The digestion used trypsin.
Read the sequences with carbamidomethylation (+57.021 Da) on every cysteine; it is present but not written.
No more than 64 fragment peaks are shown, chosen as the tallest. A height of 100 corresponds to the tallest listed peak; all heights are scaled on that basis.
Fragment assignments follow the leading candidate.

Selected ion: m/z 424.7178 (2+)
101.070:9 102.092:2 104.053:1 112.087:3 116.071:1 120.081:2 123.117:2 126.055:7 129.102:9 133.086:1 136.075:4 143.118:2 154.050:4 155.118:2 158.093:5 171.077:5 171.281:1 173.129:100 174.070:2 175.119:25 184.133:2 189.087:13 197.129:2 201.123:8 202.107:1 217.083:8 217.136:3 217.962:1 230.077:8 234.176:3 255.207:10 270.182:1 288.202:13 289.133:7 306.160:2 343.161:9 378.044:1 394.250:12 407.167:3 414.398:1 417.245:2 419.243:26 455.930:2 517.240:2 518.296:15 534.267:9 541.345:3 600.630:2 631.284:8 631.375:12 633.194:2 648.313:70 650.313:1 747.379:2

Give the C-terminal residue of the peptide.
Residue: arginine (R).

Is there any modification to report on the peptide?
The answer is no.

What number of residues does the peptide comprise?
7 residues.

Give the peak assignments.
175.12 y1
306.16 y2
419.24 y3
534.27 y4
648.31 y5
747.38 y6
201.12 b2
158.09 y1-17
289.13 y2-17
517.24 y4-17
631.28 y5-17
173.13 a2
230.08 int ND
343.16 int NDL
104.05 imm(M)
112.09 imm(R-17)

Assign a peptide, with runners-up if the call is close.
TVNDLMR
Match confidence: 0.99

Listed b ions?
b2.

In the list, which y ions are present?
y1, y2, y3, y4, y5 and y6.